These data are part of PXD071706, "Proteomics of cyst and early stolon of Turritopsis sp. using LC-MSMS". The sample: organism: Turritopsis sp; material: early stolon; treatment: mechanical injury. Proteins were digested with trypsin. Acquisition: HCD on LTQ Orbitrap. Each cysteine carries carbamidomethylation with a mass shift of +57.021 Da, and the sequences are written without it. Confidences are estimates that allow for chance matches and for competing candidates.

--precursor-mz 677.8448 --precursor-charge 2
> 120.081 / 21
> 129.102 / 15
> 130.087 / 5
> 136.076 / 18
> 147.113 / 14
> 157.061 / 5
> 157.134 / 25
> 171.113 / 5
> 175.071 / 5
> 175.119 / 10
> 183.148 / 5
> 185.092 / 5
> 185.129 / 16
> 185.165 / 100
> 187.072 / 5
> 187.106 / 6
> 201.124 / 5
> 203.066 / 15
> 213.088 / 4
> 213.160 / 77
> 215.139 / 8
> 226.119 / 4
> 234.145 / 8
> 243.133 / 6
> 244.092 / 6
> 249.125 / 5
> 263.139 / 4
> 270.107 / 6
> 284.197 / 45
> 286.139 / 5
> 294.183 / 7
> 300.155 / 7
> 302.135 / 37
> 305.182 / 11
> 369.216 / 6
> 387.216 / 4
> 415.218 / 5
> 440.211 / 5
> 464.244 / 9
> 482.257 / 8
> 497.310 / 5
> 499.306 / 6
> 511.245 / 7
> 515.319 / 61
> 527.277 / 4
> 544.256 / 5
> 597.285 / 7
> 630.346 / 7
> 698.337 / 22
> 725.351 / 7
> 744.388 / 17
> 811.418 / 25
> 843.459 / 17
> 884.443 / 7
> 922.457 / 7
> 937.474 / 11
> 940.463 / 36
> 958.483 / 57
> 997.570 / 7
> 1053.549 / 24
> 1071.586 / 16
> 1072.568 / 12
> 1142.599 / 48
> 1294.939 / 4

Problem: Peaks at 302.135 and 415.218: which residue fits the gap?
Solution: The two peaks differ by 113.083; this matches leucine or isoleucine (L/I), residue mass 113.084.

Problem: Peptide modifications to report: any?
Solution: Negative.

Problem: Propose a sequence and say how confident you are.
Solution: SDVLELTDSTFK (confidence 99%)

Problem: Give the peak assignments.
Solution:
302.135,b3
940.463,y8
811.418,y7
1053.549,y9
698.337,y6
120.081,Imm-F
129.102,y1-H2O
203.066,b2
147.113,y1
464.244,y4-H2O
482.257,y4
294.183,y2
597.285,y5
922.457,y8-H2O
130.087,y1-NH3
175.071,a2
544.256,b5
415.218,b4
527.277,y9 2+

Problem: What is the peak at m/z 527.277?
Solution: The ion y9 2+ accounts for m/z 527.277: the last 9 residues (LELTDSTFK), charge 2+.

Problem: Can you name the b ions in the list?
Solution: b2, b3, b4 and b5.